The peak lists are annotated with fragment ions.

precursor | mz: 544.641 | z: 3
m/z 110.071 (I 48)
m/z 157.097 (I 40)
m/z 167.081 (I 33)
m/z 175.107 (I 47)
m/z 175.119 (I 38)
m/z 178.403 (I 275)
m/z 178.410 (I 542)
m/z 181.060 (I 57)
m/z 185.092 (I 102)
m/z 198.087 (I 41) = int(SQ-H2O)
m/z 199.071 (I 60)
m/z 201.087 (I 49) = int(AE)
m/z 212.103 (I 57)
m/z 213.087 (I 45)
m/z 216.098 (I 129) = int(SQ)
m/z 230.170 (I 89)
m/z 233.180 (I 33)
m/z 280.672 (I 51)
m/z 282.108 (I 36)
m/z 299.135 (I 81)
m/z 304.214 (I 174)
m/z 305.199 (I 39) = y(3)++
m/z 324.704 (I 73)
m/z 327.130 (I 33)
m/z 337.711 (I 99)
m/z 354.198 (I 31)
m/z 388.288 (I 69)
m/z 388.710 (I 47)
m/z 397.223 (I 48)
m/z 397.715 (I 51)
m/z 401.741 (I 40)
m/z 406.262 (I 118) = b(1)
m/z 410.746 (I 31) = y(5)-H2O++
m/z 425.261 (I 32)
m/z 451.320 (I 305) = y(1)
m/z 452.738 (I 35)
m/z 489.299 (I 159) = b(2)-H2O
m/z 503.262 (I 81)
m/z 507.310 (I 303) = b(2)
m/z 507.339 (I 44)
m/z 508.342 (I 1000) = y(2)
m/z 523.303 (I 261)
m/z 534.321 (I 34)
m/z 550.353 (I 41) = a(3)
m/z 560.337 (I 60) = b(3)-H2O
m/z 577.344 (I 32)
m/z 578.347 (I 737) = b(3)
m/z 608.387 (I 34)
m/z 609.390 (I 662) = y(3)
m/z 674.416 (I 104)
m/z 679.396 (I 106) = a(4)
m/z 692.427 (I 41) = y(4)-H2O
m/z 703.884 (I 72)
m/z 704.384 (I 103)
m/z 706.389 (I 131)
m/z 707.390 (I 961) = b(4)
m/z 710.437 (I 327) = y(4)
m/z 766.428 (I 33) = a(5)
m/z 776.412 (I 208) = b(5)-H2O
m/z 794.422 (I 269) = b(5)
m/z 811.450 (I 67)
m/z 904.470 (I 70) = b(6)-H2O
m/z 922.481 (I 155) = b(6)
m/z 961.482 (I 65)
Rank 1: [TMTpro]-TTAESQTTGK[TMTpro]
Confidence in the match: firm
Modifications: a TMTpro tag on the N-terminus and a TMTpro tag on K10
Molecular formula: C56[13C]14H120N14[15N]4O25
Explained intensity: 63%
Cleavages seen: 9 of 9
Protein match: Deoxynucleotidyltransferase terminal-interacting protein 2 (DNTTIP2, Q5QJE6)
Position in protein: 45-54

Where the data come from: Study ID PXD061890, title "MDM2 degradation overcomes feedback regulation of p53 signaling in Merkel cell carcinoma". The biological material was derived from Homo sapiens. The protease here was trypsin. Setup: Orbitrap Fusion Lumos, HCD.